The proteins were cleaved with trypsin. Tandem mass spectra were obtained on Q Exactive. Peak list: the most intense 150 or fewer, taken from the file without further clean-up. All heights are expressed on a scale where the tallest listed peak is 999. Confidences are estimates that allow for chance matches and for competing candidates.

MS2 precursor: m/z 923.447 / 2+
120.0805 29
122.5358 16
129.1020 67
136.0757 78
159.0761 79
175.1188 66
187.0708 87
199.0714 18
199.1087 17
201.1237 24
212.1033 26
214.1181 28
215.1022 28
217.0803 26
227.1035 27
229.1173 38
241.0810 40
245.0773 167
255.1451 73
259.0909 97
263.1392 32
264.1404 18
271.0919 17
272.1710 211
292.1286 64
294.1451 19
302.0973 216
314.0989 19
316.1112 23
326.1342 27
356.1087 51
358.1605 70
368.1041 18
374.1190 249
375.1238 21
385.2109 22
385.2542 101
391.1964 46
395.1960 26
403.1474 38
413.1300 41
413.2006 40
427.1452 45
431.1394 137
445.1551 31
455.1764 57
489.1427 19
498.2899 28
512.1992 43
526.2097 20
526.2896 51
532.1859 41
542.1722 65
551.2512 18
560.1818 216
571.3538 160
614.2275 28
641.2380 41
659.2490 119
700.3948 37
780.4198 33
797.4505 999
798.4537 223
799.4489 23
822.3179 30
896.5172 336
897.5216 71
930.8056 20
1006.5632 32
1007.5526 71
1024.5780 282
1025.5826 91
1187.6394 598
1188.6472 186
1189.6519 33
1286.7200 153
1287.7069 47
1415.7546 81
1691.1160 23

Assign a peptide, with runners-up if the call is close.
DADEEVYQVPESVLPR - confident

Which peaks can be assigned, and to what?
- 136.0757: immonium Y
- 159.0761: a(2)
- 175.1188: y(1)
- 187.0708: b(2)
- 199.0714: internal-ES-H2O
- 199.1087: internal-PE-CO
- 201.1237: internal-EV-CO
- 217.0803: internal-ES
- 227.1035: internal-PE
- 229.1173: internal-EV
- 241.0810: internal-EE-H2O
- 245.0773: internal-DE
- 255.1451: y(2)-NH3
- 259.0909: internal-EE
- 263.1392: internal-VY
- 272.1710: y(2)
- 292.1286: internal-YQ
- 302.0973: b(3)
- 316.1112: internal-ADE
- 356.1087: internal-DEE-H2O
- 358.1605: internal-EEV
- 374.1190: internal-DEE
- 375.1238: internal-DEE+i
- 385.2542: y(3)
- 391.1964: internal-VYQ
- 403.1474: a(4)
- 413.1300: b(4)-H2O
- 413.2006: internal-VPES
- 431.1394: b(4)
- 445.1551: internal-ADEE
- 526.2896: internal-PESVL
- 532.1859: a(5)
- 542.1722: b(5)-H2O
- 560.1818: b(5)
- 571.3538: y(5)
- 641.2380: b(6)-H2O
- 659.2490: b(6)
- 700.3948: y(6)
- 780.4198: y(7)-NH3
- 797.4505: y(7)
- 798.4537: y(7)+i
- 822.3179: b(7)
- 896.5172: y(8)
- 897.5216: y(8)+i
- 1006.5632: y(9)-H2O
- 1007.5526: y(9)-NH3
- 1024.5780: y(9)
- 1025.5826: y(9)+i
- 1187.6394: y(10)
- 1188.6472: y(10)+i
- 1189.6519: y(10)+2i
- 1415.7546: y(12)

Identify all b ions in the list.
b2, b3, b4, b5, b6 and b7.

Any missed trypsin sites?
Zero missed sites.